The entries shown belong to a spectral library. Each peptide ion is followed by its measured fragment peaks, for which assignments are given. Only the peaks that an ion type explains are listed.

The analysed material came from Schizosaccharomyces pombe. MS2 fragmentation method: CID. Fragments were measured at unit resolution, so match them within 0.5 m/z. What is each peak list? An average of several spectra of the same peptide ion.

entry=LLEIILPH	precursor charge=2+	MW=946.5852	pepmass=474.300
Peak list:
(156.10, 5.7%) y1
(199.10, 19.4%) a2
(227.10, 29.2%) b2
(235.10, 14.1%) y2-18
(253.20, 21.1%) y2
(356.20, 19.5%) b3
(361.20, 4.4%) y6^2
(366.30, 36.4%) y3
(441.40, 11.1%) a4
(451.30, 6.8%) b4-18
(465.20, 11.6%) prec-18^2
(554.40, 5.1%) a5
(564.40, 2.3%) b5-18
(582.30, 37.9%) b5
(583.40, 2.4%) b5 iso1
(592.40, 31.2%) y5
(593.40, 2.2%) y5 iso1
(695.50, 16.4%) b6
(703.40, 4.1%) y6-18
(721.40, 100.0%) y6
(722.30, 5.5%) y6 iso1
END
Probability: 99%

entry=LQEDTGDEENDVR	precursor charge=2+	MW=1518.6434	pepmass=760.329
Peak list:
(242.30, 14.6%) b2
(274.20, 42.5%) y2
(371.30, 9.5%) b3 or y3-18
(486.30, 12.7%) b4
(503.20, 17.1%) y4
(570.40, 9.8%) b5-17
(630.90, 13.7%) y11-18^2
(632.30, 23.7%) y5
(639.80, 13.3%) y11^2
(751.60, 16.7%) prec-18^2
(876.50, 15.2%) y7
(888.60, 10.5%) b8
(933.30, 58.4%) y8
(1034.40, 50.4%) y9
(1035.30, 20.1%) y9 iso1
(1131.30, 11.4%) b10
(1149.60, 43.6%) y10
(1150.40, 19.4%) y10 iso1
(1246.40, 37.8%) b11
(1247.40, 16.3%) b11 iso1
(1278.60, 100.0%) y11
(1279.60, 37.4%) y11 iso1
(1345.30, 13.6%) b12
END
Probability: 99%

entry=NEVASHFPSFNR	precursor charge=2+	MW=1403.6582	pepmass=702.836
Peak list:
(244.10, 7.6%) b2
(343.10, 25.5%) b3
(531.80, 8.6%) y9^2
(581.30, 43.1%) y10^2
(610.20, 7.5%) a6
(620.30, 100.0%) y5
(621.40, 18.5%) y5 iso1
(636.90, 12.5%) y11-18^2
(638.30, 27.6%) b6
(757.40, 7.9%) a7
(767.40, 56.3%) y6
(768.40, 20.7%) y6 iso1
(785.30, 58.3%) b7
(786.20, 17.6%) b7 iso1
(904.40, 20.1%) y7
(905.40, 10.9%) y7 iso1
(991.30, 21.6%) y8
(1062.40, 26.6%) y9
(1063.50, 13.6%) y9 iso1
(1161.70, 9.1%) y10
END
Probability: 99%

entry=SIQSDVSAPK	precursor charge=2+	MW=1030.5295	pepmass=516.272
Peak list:
(173.20, 21.2%) a2
(201.00, 23.4%) b2
(244.20, 18.9%) y2
(315.30, 20.8%) y3
(416.30, 100.0%) b4 or y8^2
(472.70, 11.0%) y9^2
(507.00, 91.5%) prec-18^2
(612.30, 8.5%) b6-18
(703.20, 55.4%) y7
(704.20, 9.4%) y7 iso1
(717.30, 13.0%) b7
(770.30, 11.7%) b8-18
(788.30, 13.5%) b8
(831.40, 97.4%) y8
(832.40, 11.8%) y8 iso1
END
Probability: 99%